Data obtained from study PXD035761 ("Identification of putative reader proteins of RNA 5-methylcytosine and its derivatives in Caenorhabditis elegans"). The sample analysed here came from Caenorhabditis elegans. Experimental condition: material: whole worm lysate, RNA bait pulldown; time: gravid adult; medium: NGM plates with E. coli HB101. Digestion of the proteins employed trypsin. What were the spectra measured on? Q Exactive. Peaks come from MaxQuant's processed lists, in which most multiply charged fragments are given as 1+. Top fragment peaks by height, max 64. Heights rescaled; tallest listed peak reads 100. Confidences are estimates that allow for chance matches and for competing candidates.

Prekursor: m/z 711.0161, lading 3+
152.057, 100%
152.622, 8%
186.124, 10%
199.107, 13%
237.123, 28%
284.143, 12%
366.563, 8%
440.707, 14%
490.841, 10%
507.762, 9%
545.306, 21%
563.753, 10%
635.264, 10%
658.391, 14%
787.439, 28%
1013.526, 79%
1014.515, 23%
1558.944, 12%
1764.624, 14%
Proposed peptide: TYNVTGFSFTPEEIADAIR (60%)
Neutral mass: 2130.026 Da
Annotation: internal-TP 199.11; a(2) 237.12; y(5) 545.31; y(6) 658.39; y(7) 787.44; y(9) 1013.53